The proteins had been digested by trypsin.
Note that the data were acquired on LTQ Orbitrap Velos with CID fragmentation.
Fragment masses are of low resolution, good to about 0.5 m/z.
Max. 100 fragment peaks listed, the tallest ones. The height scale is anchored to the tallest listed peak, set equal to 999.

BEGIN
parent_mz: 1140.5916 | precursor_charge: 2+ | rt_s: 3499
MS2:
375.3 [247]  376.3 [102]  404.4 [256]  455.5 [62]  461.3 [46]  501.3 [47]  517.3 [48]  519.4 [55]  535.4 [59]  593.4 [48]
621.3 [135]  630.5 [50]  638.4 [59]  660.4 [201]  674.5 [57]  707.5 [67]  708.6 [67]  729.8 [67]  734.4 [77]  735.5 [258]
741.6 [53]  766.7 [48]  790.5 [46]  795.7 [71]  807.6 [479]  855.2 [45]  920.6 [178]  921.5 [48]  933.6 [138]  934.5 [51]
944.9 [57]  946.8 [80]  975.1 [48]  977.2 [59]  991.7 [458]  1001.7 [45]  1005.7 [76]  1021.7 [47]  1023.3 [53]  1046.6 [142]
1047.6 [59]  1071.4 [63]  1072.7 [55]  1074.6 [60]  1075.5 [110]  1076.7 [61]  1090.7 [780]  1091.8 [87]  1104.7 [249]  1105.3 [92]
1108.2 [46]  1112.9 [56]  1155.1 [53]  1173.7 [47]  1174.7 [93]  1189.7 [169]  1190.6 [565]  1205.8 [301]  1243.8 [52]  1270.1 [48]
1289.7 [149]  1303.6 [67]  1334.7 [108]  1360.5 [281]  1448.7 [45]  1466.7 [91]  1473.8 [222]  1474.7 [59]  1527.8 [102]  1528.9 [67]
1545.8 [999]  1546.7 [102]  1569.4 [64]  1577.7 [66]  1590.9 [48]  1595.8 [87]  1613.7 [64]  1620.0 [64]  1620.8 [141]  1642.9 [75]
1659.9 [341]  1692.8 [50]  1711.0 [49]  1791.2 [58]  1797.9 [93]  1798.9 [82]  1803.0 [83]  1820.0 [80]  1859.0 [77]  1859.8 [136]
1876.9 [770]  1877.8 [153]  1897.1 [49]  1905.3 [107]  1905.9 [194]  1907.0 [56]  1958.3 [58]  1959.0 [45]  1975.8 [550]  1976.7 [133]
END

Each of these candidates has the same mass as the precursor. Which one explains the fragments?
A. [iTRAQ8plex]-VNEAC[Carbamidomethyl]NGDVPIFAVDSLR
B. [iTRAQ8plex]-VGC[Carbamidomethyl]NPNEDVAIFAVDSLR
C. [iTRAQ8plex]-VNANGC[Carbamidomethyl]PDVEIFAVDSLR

The answer is B. b and y ion matches: 11 for A, 26 for B and 12 for C.

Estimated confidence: good
Annotation:
ion	m/z
y3	375.3
y6	660.4
y7	807.6
y8	920.6
y9	991.7
y10	1090.7
y11	1205.8
y12	1334.7
y14	1545.8
y15	1659.9
y16	1820.0
y17	1876.9
b1	404.4
b2	461.3
b3	621.3
b4	735.5
b7	1075.5
b8	1190.6
b9	1289.7
b11	1473.8
b12	1620.8
b15	1905.9
y7-NH3	790.5
y10-H2O	1072.7
y14-H2O	1527.8
y15-NH3	1642.9
y17-H2O	1859.0
b8-NH3	1173.7
a3	593.4
a4	707.5
y8 13C	921.5
b7 13C	1076.7
y10 13C	1091.8
b11 13C	1474.7
y14-H2O 13C	1528.9
y14 13C	1546.7
y17 13C	1877.8
b15 13C	1907.0